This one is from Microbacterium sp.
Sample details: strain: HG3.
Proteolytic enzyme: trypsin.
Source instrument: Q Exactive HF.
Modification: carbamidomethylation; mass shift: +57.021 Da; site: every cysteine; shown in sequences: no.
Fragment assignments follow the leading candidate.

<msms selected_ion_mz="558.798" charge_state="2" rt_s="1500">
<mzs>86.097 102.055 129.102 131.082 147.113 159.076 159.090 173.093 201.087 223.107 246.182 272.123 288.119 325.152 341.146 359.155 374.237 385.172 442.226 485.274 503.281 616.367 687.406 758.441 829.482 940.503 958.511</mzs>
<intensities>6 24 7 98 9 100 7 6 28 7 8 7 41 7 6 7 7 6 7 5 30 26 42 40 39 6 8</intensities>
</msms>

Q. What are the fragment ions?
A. y1 147.11, y2 246.18, y3 374.24, y4 503.28, y5 616.37, y6 687.41, y7 758.44, y8 829.48, y9 958.51, b2 159.08, b3 288.12, b4 359.16, y1-H2O 129.10, y4-H2O 485.27, y9-H2O 940.50, b4-H2O 341.15, a2 131.08, AE-CO internal 173.09, AE internal 201.09, AEA internal 272.12, AIEQ internal 442.23, imm(L/I) 86.10, imm(E) 102.06

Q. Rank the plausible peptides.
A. SAEAAAIEQVK (0.99)